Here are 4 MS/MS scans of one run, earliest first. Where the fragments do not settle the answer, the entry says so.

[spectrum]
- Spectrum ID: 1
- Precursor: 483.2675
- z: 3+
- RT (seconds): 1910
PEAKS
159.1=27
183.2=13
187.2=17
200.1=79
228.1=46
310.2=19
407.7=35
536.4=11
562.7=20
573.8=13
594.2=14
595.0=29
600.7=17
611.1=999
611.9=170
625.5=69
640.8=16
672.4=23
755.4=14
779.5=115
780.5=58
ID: no reliable match
Observed mass: 1446.781 Da

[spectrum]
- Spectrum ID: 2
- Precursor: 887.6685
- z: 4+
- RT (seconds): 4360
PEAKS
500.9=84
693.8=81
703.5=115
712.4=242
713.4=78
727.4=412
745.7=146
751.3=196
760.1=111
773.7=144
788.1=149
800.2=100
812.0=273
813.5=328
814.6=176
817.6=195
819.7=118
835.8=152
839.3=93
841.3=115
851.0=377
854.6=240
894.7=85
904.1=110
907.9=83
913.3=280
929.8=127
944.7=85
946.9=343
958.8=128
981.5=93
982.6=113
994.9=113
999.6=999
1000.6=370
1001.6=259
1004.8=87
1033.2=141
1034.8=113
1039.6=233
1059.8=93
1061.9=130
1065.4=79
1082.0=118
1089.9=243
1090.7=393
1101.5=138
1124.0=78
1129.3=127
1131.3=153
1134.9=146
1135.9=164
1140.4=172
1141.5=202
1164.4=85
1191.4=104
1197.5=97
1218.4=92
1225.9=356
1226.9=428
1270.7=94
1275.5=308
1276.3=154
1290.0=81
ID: unknown
Observed mass: 3546.645 Da

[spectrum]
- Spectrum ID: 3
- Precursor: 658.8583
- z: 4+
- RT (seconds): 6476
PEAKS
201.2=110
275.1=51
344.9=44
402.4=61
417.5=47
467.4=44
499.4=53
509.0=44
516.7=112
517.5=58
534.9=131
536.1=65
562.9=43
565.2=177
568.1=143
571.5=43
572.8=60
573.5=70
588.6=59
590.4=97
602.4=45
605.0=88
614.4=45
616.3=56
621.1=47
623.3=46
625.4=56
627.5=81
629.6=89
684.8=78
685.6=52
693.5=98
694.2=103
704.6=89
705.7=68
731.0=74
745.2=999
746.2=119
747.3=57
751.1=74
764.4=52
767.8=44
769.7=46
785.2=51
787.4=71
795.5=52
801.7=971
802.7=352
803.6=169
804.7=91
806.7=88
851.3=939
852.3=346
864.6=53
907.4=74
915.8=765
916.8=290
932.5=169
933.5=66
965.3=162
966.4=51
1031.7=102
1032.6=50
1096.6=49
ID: SQVQFNVEVLCQELTANIVKLEK (prob. 0.90)
Observed mass: 2631.404 Da
Fragment assignments: 565.2 = y(10)++; 629.6 = y(11)++ +E; 693.5 = y(12)++ +Q; 745.2 = y(13)++ +C; 801.7 = y(14)++ +L; 534.9 = y(14)+++; 851.3 = y(15)++ +V; 568.1 = y(15)+++; 915.8 = y(16)++ +E; 965.3 = y(17)++ +V; 806.7 = y(21)+++; 590.4 = b(5); 704.6 = b(6) +N; 932.5 = b(8) +VE; 1031.7 = b(9) +V; 933.5 = b(8) isotope; 1032.6 = b(9) isotope

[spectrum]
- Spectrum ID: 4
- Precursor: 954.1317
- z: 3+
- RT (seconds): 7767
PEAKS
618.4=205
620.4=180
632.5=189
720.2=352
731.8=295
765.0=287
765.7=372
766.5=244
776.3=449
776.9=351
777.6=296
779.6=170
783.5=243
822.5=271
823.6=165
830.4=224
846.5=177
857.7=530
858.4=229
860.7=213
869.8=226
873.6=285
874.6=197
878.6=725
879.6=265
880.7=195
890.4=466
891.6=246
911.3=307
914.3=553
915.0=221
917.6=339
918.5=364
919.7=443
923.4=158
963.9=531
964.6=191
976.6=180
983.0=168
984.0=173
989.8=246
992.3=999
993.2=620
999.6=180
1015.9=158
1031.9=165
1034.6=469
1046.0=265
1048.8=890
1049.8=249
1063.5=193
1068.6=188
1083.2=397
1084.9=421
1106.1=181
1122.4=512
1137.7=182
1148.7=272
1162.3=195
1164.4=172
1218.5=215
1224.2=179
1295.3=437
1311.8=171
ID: no confident match
Observed mass: 2859.373 Da

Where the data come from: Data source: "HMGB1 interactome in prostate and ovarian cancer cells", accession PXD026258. The sample derives from Homo sapiens. Experimental condition: material: cancer cells. Digestion was done with trypsin. Recorded with CID fragmentation (instrument: LTQ Orbitrap Velos). Fragment tolerance: 0.5 m/z.